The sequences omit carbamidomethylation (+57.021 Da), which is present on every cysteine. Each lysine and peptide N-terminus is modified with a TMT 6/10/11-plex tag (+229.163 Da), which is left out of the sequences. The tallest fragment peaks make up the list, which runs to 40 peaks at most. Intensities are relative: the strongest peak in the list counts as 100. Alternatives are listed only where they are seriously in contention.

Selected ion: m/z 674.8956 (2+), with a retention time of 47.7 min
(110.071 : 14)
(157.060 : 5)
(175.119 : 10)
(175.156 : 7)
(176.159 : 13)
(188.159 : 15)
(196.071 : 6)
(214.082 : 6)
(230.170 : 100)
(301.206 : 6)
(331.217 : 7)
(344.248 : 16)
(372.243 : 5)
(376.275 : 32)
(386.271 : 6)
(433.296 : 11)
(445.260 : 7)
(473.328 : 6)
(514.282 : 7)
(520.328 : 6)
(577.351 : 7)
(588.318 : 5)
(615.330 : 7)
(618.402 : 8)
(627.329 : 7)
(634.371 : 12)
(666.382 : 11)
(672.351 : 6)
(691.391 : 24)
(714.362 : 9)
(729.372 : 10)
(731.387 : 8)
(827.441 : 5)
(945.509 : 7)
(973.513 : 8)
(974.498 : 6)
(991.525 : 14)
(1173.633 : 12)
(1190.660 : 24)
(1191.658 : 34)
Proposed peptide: REESLEK
Confidence: favoured, 70%
Next best: nothing close
Interpreted peaks:
y1: 376.275
y3: 618.402
b1: 386.271
b4: 731.387
b6: 973.513
y6-H2O: 945.509
b3-NH3: 627.329
b4-NH3: 714.362
b5-NH3: 827.441
precursor-NH3++: 666.382
tag ion: 230.170

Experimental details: The analysed material came from Homo sapiens. Sample details: strain: KKU-100; material: biliary tract cancer cells; extract: whole proteome. Digestion protease: trypsin. Instrument | Q Exactive.